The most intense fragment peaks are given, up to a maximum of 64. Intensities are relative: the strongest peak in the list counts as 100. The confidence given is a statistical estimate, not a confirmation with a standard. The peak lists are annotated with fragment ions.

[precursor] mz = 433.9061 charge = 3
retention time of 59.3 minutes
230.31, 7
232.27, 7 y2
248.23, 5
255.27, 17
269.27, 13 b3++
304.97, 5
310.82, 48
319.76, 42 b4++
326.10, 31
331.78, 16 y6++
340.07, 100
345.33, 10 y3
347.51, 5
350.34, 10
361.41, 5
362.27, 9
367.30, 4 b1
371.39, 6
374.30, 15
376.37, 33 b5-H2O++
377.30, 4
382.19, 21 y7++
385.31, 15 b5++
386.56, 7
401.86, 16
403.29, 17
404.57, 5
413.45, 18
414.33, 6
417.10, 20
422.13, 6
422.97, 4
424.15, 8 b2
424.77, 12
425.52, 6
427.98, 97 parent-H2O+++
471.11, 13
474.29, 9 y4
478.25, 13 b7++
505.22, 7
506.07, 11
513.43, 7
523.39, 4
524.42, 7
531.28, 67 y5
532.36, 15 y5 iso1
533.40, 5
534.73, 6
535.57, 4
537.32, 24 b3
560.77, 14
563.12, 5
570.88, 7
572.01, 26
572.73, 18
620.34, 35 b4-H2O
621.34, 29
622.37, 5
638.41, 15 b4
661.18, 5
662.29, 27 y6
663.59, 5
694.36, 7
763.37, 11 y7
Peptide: [TMT6plex]-HGLTMGELGR
Confidence in the match: 0.99
Other possibilities: nothing close
Modified residues: a TMT 6/10/11-plex tag on the N-terminus
Chemical formula: C52[13C]4H95N16[15N]O16S
Calculated monoisotopic mass: 1298.6968 Da
Precursor error: -0.2 ppm
Measured neutral mass: 1298.696 Da
Order not fixed by the main ion series: G9-R10

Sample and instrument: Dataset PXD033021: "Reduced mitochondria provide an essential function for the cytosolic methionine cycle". The material is from Paratrimastix pyriformis. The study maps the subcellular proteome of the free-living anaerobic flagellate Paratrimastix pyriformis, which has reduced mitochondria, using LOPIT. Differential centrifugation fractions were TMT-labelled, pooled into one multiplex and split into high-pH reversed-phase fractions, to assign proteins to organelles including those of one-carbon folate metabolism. Conditions of this sample: material: cells; tmt channels: differential centrifugation subcellular fractions (LOPIT). The peptides result from digestion with trypsin. These are CID spectra acquired on Orbitrap Fusion. Fragment m/z values are accurate only to about 0.5.